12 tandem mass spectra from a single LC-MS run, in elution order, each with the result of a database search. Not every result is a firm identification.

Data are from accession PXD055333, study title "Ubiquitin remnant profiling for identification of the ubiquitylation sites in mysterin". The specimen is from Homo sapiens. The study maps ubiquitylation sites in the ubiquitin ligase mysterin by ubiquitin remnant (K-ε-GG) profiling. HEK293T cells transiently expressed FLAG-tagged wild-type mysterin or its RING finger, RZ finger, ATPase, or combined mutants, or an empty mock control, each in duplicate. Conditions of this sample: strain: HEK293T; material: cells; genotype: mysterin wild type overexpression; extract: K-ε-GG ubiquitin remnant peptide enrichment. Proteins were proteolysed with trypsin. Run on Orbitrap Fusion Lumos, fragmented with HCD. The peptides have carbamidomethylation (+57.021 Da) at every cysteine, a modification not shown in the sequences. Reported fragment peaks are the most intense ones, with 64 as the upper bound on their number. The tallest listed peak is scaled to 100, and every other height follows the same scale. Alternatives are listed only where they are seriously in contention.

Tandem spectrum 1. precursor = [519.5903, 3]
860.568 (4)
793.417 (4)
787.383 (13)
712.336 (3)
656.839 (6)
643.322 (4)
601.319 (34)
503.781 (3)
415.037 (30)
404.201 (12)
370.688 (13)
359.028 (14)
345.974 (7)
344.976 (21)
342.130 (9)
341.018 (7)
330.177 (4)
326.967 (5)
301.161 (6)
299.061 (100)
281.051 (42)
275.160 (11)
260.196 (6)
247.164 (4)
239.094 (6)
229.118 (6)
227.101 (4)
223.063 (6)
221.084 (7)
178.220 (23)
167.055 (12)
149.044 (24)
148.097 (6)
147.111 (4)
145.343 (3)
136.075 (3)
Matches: {"VGK[GG]NEQGEPEDLK": 0.90}
Calculated monoisotopic mass: 1555.7478 Da; Bond coverage: 4 of 12; Measured neutral mass: 1555.749 Da
Assignments:
860.568 (4) = n/a
793.417 (4) = n/a
787.383 (13) = y7
712.336 (3) = n/a
656.839 (6) = n/a
643.322 (4) = n/a
601.319 (34) = y5
503.781 (3) = n/a
415.037 (30) = n/a
404.201 (12) = n/a
370.688 (13) = n/a
359.028 (14) = n/a
345.974 (7) = n/a
344.976 (21) = n/a
342.130 (9) = n/a
341.018 (7) = n/a
330.177 (4) = n/a
326.967 (5) = n/a
301.161 (6) = y5++
299.061 (100) = n/a
281.051 (42) = n/a
275.160 (11) = n/a
260.196 (6) = y2
247.164 (4) = n/a
239.094 (6) = n/a
229.118 (6) = n/a
227.101 (4) = n/a
223.063 (6) = n/a
221.084 (7) = n/a
178.220 (23) = n/a
167.055 (12) = n/a
149.044 (24) = n/a
148.097 (6) = n/a
147.111 (4) = y1
145.343 (3) = n/a
136.075 (3) = n/a

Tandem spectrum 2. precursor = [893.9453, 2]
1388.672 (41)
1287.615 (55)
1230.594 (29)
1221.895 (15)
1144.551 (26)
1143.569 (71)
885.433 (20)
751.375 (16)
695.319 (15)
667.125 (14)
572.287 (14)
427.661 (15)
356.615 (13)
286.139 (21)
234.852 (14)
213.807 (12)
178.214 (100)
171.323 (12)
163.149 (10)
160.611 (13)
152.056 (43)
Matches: {"EGVLTGSPEQK[GG]EEAAK": 0.70, "EGVLTGSPEQKEEAAK[GG]": 0.20}
Positional isomers that this scan does not fully resolve.
Measured neutral mass: 1785.876 Da
Assignments for the first candidate:
1388.672 (41) = y12
1287.615 (55) = y11
1230.594 (29) = y10
1221.895 (15) = n/a
1144.551 (26) = n/a
1143.569 (71) = y9
885.433 (20) = precursor-NH3++
751.375 (16) = y13++
695.319 (15) = n/a
667.125 (14) = n/a
572.287 (14) = y9++
427.661 (15) = n/a
356.615 (13) = n/a
286.139 (21) = b3
234.852 (14) = n/a
213.807 (12) = n/a
178.214 (100) = n/a
171.323 (12) = n/a
163.149 (10) = n/a
160.611 (13) = n/a
152.056 (43) = n/a

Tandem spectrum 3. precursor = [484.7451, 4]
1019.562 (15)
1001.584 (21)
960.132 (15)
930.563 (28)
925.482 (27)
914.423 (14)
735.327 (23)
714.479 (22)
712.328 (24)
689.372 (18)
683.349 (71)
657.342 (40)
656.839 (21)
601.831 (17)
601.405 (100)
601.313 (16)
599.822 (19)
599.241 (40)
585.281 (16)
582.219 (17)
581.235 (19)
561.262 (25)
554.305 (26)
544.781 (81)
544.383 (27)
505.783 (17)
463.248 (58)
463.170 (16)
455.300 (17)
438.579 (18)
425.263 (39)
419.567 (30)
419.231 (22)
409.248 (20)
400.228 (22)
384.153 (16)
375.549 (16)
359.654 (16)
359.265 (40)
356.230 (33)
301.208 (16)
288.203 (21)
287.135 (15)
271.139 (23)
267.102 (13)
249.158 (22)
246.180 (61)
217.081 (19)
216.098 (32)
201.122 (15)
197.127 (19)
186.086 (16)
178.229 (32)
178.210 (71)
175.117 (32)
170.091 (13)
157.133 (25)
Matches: {"YKDEAQLYK[GG]EEHLR": 0.99}
Calculated monoisotopic mass: 1934.9486 Da; Bond coverage: 8 of 13; Measured neutral mass: 1934.951 Da
Assignments:
1019.562 (15) = n/a
1001.584 (21) = n/a
960.132 (15) = n/a
930.563 (28) = n/a
925.482 (27) = y6
914.423 (14) = n/a
735.327 (23) = b6
714.479 (22) = n/a
712.328 (24) = n/a
689.372 (18) = n/a
683.349 (71) = y5
657.342 (40) = n/a
656.839 (21) = y9-NH3++
601.831 (17) = n/a
601.405 (100) = n/a
601.313 (16) = y8++
599.822 (19) = n/a
599.241 (40) = n/a
585.281 (16) = n/a
582.219 (17) = n/a
581.235 (19) = n/a
561.262 (25) = n/a
554.305 (26) = y4
544.781 (81) = y7++
544.383 (27) = n/a
505.783 (17) = n/a
463.248 (58) = y6++
463.170 (16) = n/a
455.300 (17) = n/a
438.579 (18) = n/a
425.263 (39) = y3
419.567 (30) = n/a
419.231 (22) = n/a
409.248 (20) = n/a
400.228 (22) = n/a
384.153 (16) = n/a
375.549 (16) = n/a
359.654 (16) = b6-NH3++
359.265 (40) = n/a
356.230 (33) = n/a
301.208 (16) = n/a
288.203 (21) = y2
287.135 (15) = n/a
271.139 (23) = n/a
267.102 (13) = n/a
249.158 (22) = n/a
246.180 (61) = n/a
217.081 (19) = n/a
216.098 (32) = n/a
201.122 (15) = n/a
197.127 (19) = n/a
186.086 (16) = n/a
178.229 (32) = n/a
178.210 (71) = n/a
175.117 (32) = y1
170.091 (13) = n/a
157.133 (25) = n/a

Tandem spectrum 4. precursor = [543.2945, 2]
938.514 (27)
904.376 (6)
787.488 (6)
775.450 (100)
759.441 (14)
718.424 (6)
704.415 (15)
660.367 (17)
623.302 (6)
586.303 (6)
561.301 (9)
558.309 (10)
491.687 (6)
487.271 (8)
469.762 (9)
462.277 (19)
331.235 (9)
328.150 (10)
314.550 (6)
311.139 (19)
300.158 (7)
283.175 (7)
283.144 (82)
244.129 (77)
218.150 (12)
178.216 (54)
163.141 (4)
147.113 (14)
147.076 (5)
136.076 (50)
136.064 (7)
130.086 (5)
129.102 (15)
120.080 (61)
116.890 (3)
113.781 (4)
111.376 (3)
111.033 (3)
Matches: {"FYAK[GG]MLAK": 0.99}
Calculated monoisotopic mass: 1084.5739 Da; Bond coverage: 7 of 7; Measured neutral mass: 1084.574 Da
Assignments:
938.514 (27) = y7
904.376 (6) = n/a
787.488 (6) = n/a
775.450 (100) = y6
759.441 (14) = n/a
718.424 (6) = n/a
704.415 (15) = y5
660.367 (17) = n/a
623.302 (6) = n/a
586.303 (6) = n/a
561.301 (9) = n/a
558.309 (10) = internal-AK[GG]ML
491.687 (6) = n/a
487.271 (8) = internal-K[GG]ML
469.762 (9) = y7++
462.277 (19) = y4
331.235 (9) = y3
328.150 (10) = n/a
314.550 (6) = n/a
311.139 (19) = b2
300.158 (7) = n/a
283.175 (7) = n/a
283.144 (82) = a2
244.129 (77) = n/a
218.150 (12) = y2
178.216 (54) = n/a
163.141 (4) = n/a
147.113 (14) = y1
147.076 (5) = n/a
136.076 (50) = imm. Y
136.064 (7) = n/a
130.086 (5) = y1-NH3
129.102 (15) = y1-H2O
120.080 (61) = imm. F
116.890 (3) = n/a
113.781 (4) = n/a
111.376 (3) = n/a
111.033 (3) = n/a

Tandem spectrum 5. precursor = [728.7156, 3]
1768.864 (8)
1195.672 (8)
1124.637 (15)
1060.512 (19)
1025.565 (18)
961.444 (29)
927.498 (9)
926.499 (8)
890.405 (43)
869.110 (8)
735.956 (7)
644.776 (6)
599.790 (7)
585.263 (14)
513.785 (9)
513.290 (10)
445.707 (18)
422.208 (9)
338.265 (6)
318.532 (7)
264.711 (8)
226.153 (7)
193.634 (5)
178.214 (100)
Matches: {"KPK[GG]LSEEVVVAPNQESGMK": 0.55, "K[GG]PKLSEEVVVAPNQESGMK": 0.35}
Positional isomers that this scan does not fully resolve.
Measured neutral mass: 2183.125 Da
Assignments for the first candidate:
1768.864 (8) = n/a
1195.672 (8) = n/a
1124.637 (15) = b9
1060.512 (19) = y10
1025.565 (18) = b8
961.444 (29) = y9
927.498 (9) = b7 M+1
926.499 (8) = b7
890.405 (43) = y8
869.110 (8) = n/a
735.956 (7) = n/a
644.776 (6) = n/a
599.790 (7) = n/a
585.263 (14) = n/a
513.785 (9) = n/a
513.290 (10) = b8++
445.707 (18) = y8++
422.208 (9) = y4
338.265 (6) = n/a
318.532 (7) = n/a
264.711 (8) = n/a
226.153 (7) = b2
193.634 (5) = n/a
178.214 (100) = n/a

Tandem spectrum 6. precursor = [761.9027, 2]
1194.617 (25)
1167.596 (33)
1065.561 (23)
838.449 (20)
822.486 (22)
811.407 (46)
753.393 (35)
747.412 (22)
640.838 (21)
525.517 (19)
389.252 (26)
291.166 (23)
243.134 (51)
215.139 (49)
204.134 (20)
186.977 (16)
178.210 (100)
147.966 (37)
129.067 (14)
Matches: {"ELLNK[GG]LM[Oxidation]LM[Oxidation]SGK": 0.90}
Calculated monoisotopic mass: 1521.7895 Da; Bond coverage: 5 of 11; Measured neutral mass: 1521.791 Da
Assignments:
1194.617 (25) = n/a
1167.596 (33) = y9
1065.561 (23) = n/a
838.449 (20) = n/a
822.486 (22) = n/a
811.407 (46) = y7
753.393 (35) = precursor-NH3++
747.412 (22) = y7-CH4SO
640.838 (21) = y10++
525.517 (19) = n/a
389.252 (26) = n/a
291.166 (23) = y3
243.134 (51) = b2
215.139 (49) = a2
204.134 (20) = y2
186.977 (16) = n/a
178.210 (100) = n/a
147.966 (37) = n/a
129.067 (14) = n/a

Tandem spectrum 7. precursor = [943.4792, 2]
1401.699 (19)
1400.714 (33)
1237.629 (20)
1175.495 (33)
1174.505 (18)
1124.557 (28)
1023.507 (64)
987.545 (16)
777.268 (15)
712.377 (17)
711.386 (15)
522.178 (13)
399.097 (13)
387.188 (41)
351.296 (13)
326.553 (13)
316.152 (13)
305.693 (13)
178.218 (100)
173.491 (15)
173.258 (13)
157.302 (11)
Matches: {"DTVAVYLTPESK[GG]SSFK": 0.75, "DTVAVYLTPESKSSFK[GG]": 0.15}
Positional isomers that this scan does not fully resolve.
Measured neutral mass: 1884.944 Da
Assignments for the first candidate:
1401.699 (19) = b12-NH3
1400.714 (33) = y11
1237.629 (20) = y10
1175.495 (33) = n/a
1174.505 (18) = n/a
1124.557 (28) = y9
1023.507 (64) = y8
987.545 (16) = n/a
777.268 (15) = n/a
712.377 (17) = n/a
711.386 (15) = n/a
522.178 (13) = n/a
399.097 (13) = n/a
387.188 (41) = b4
351.296 (13) = n/a
326.553 (13) = n/a
316.152 (13) = b3
305.693 (13) = n/a
178.218 (100) = n/a
173.491 (15) = n/a
173.258 (13) = n/a
157.302 (11) = n/a

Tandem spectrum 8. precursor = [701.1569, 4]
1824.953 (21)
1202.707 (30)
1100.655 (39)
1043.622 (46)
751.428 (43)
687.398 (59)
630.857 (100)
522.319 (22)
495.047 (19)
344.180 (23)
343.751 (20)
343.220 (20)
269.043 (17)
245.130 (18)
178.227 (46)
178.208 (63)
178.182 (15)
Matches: {"IK[GG]AIVHAVGQELQVTGPFNLQLIAK": 0.60, "something unlisted": 0.40}
Measured neutral mass: 2800.598 Da
Assignments:
1824.953 (21) = n/a
1202.707 (30) = n/a
1100.655 (39) = y10
1043.622 (46) = y9
751.428 (43) = b13++
687.398 (59) = b12++
630.857 (100) = b11++
522.319 (22) = y9++
495.047 (19) = n/a
344.180 (23) = n/a
343.751 (20) = n/a
343.220 (20) = n/a
269.043 (17) = n/a
245.130 (18) = internal-PF
178.227 (46) = n/a
178.208 (63) = n/a
178.182 (15) = n/a

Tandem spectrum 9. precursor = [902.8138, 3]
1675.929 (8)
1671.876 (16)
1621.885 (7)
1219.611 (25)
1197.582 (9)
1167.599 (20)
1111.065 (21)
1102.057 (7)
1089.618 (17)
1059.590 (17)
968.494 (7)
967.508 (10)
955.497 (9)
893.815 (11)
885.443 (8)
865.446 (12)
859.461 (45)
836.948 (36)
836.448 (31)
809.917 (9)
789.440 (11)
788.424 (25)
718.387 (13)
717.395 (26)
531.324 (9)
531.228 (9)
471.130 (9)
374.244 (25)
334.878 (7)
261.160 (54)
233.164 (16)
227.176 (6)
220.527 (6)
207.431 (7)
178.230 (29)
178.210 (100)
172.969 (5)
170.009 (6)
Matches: {"LFILGTEGGFPLK[GG]CSLAAGEAALTR": 0.90}
Calculated monoisotopic mass: 2705.4211 Da; Bond coverage: 9 of 24; Measured neutral mass: 2705.420 Da
Assignments:
1675.929 (8) = n/a
1671.876 (16) = y15
1621.885 (7) = n/a
1219.611 (25) = y12
1197.582 (9) = n/a
1167.599 (20) = n/a
1111.065 (21) = n/a
1102.057 (7) = y21-NH3++
1089.618 (17) = n/a
1059.590 (17) = y11
968.494 (7) = n/a
967.508 (10) = n/a
955.497 (9) = n/a
893.815 (11) = n/a
885.443 (8) = n/a
865.446 (12) = n/a
859.461 (45) = y9
836.948 (36) = y15++ M+1
836.448 (31) = y15++
809.917 (9) = n/a
789.440 (11) = n/a
788.424 (25) = y8
718.387 (13) = n/a
717.395 (26) = y7
531.324 (9) = y5
531.228 (9) = n/a
471.130 (9) = n/a
374.244 (25) = b3
334.878 (7) = n/a
261.160 (54) = b2
233.164 (16) = a2
227.176 (6) = internal-IL
220.527 (6) = n/a
207.431 (7) = n/a
178.230 (29) = n/a
178.210 (100) = n/a
172.969 (5) = n/a
170.009 (6) = n/a

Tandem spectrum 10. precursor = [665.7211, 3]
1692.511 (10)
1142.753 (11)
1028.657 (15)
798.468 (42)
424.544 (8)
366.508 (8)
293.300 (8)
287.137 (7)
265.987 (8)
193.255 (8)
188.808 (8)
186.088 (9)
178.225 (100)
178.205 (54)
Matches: {"GQTIPEDILGK[GG]IAVSIVK": 0.45, "GQTIPEDILGKIAVSIVK[GG]": 0.10, "something unlisted": 0.45}
Positional isomers that this scan does not fully resolve.
Measured neutral mass: 1994.141 Da
Assignments for the first candidate:
1692.511 (10) = n/a
1142.753 (11) = n/a
1028.657 (15) = y9
798.468 (42) = y14++
424.544 (8) = n/a
366.508 (8) = n/a
293.300 (8) = n/a
287.137 (7) = b3
265.987 (8) = n/a
193.255 (8) = n/a
188.808 (8) = n/a
186.088 (9) = b2
178.225 (100) = n/a
178.205 (54) = n/a

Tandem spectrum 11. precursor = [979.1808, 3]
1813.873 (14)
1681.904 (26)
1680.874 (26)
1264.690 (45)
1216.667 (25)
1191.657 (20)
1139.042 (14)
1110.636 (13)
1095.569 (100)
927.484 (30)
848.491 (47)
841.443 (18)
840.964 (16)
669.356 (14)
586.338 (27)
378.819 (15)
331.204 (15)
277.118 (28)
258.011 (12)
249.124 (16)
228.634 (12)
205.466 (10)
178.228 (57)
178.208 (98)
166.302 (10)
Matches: {"EFMPPGLQELIPFVK[GG]PAPIEQEPSK": 0.90}
Calculated monoisotopic mass: 2934.5201 Da; Bond coverage: 7 of 24; Measured neutral mass: 2934.521 Da
Assignments:
1813.873 (14) = n/a
1681.904 (26) = n/a
1680.874 (26) = y14
1264.690 (45) = y22++
1216.667 (25) = n/a
1191.657 (20) = n/a
1139.042 (14) = n/a
1110.636 (13) = n/a
1095.569 (100) = y10
927.484 (30) = y8
848.491 (47) = n/a
841.443 (18) = n/a
840.964 (16) = y14++
669.356 (14) = y11++
586.338 (27) = internal-PFVK[GG]
378.819 (15) = n/a
331.204 (15) = y3
277.118 (28) = b2
258.011 (12) = n/a
249.124 (16) = a2
228.634 (12) = n/a
205.466 (10) = n/a
178.228 (57) = n/a
178.208 (98) = n/a
166.302 (10) = n/a

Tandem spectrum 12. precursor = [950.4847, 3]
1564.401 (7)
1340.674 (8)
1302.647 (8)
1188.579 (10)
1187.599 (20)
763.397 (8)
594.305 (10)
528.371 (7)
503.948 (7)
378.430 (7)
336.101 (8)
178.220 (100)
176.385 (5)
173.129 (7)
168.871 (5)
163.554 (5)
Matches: {"SINVK[GG]QFFLNLEDPQEDMEVIVK": 0.60, "something unlisted": 0.40}
Measured neutral mass: 2848.432 Da
Assignments:
1564.401 (7) = n/a
1340.674 (8) = n/a
1302.647 (8) = y11
1188.579 (10) = n/a
1187.599 (20) = y10
763.397 (8) = n/a
594.305 (10) = y10++
528.371 (7) = n/a
503.948 (7) = n/a
378.430 (7) = n/a
336.101 (8) = n/a
178.220 (100) = n/a
176.385 (5) = n/a
173.129 (7) = a2
168.871 (5) = n/a
163.554 (5) = n/a